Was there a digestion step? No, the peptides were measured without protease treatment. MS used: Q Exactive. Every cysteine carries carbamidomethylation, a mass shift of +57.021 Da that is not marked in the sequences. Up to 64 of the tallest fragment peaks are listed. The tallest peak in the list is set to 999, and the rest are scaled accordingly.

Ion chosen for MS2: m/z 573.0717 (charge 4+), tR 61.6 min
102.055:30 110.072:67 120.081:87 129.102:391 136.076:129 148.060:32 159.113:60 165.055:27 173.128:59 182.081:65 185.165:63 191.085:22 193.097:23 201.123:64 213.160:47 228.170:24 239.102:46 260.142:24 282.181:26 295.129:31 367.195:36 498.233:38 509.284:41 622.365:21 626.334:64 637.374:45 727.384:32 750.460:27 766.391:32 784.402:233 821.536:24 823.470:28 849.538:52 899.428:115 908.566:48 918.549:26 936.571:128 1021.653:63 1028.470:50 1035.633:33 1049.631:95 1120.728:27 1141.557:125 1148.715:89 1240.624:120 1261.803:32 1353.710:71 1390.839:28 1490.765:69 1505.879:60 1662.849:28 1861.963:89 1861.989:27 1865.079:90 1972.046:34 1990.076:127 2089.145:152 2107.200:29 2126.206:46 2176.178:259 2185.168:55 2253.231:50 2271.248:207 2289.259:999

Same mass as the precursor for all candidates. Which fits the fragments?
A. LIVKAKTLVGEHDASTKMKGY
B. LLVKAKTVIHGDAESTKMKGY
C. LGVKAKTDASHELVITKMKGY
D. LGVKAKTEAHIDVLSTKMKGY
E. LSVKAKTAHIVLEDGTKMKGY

Answer E: LSVKAKTAHIVLEDGTKMKGY. How many b and y ions does each candidate match? 7 for A, 7 for B, 7 for C, 7 for D and 24 for E.

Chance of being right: 99%
What each peak is:
- immonium E, 102.055
- immonium H, 110.072
- immonium Y, 136.076
- a2, 173.128
- y1, 182.081
- internal IV-CO, 185.165
- b2, 201.123
- internal IV, 213.160
- internal VK, 228.170
- y2, 239.102
- internal KM, 260.142
- b3-H2O, 282.181
- y3, 367.195
- y4, 498.233
- y5, 626.334
- y6, 727.384
- y7-H2O, 766.391
- y7, 784.402
- b16-H2O++, 823.470
- y8, 899.428
- a9, 908.566
- b9-H2O, 918.549
- b9, 936.571
- y9, 1028.470
- y10, 1141.557
- b11, 1148.715
- y11, 1240.624
- b12, 1261.803
- y12, 1353.710
- b13, 1390.839
- y13, 1490.765
- b14, 1505.879
- y15, 1662.849
- y17, 1861.989
- y18, 1990.076
- y19, 2089.145
- y20, 2176.178
- precursor, 2289.259